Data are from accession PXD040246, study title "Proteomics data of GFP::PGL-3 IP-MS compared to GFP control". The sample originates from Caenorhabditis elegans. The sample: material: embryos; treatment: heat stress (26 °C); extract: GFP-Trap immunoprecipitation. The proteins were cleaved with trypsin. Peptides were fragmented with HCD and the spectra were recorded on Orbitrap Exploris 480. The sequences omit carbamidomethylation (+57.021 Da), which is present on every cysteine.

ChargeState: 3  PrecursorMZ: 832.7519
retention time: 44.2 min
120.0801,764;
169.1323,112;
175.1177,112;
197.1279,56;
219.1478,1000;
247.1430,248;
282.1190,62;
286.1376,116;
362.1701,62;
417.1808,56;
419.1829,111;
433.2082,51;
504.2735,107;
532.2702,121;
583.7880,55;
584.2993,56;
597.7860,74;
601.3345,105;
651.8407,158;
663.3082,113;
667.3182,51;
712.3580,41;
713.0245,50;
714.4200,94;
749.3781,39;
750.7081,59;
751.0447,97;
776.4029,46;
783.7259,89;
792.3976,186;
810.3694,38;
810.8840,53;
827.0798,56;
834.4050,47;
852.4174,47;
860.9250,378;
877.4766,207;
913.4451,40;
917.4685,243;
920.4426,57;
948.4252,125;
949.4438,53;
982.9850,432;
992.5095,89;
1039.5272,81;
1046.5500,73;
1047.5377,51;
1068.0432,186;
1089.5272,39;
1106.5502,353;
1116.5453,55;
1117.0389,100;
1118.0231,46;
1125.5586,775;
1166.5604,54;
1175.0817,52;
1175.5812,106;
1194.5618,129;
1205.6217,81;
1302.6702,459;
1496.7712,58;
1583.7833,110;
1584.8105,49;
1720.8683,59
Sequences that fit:
  FVDGLMIHSGHPVNDYIQQAVR (confidence 99%)
Formula: C111H170N32O32S | Precursor mass error: -1.6 ppm | Explained intensity: 89% | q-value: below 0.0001 | Protein match: Small ribosomal subunit protein uS3 (rps-3, P48152) | Residues: 154-175 | Observed mass: 2495.234 Da | Residues the ladder does not order: G10-H11, Q18-V21
Assigned peaks: 175.1177 -> y1 | 601.3345 -> y5 | 714.4200 -> y6 | 877.4766 -> y7 | 992.5095 -> y8 | 1106.5502 -> y9 | 1205.6217 -> y10 | 1302.6702 -> y11 | 651.8407 -> y11++ | 1496.7712 -> y13 | 1583.7833 -> y14 | 792.3976 -> y14++ | 860.9250 -> y15++ | 917.4685 -> y16++ | 982.9850 -> y17++ | 1039.5272 -> y18++ | 1068.0432 -> y19++ | 712.3580 -> y19+++ | 1125.5586 -> y20++ | 750.7081 -> y20+++ | 1175.0817 -> y21++ | 783.7259 -> y21+++ | 247.1430 -> b2 | 362.1701 -> b3 | 419.1829 -> b4 | 532.2702 -> b5 | 663.3082 -> b6 | 776.4029 -> b7 | 913.4451 -> b8 | 1194.5618 -> b11 | 597.7860 -> b11++ | 810.3694 -> b15++ | 1089.5272 -> y9-NH3 | 852.4174 -> y15-NH3++ | 1116.5453 -> y20-H2O++ | 1117.0389 -> y20-NH3++ | 1166.5604 -> y21-NH3++ | 219.1478 -> a2 | 827.0798 -> prec-NH3+++ | 169.1323 -> int PV-CO | 197.1279 -> int PV | 282.1190 -> int HSG | 286.1376 -> int DGL | 417.1808 -> int DGLM | 120.0801 -> immonium F | 751.0447 -> y20+++ isotope | 1175.5812 -> y21++ isotope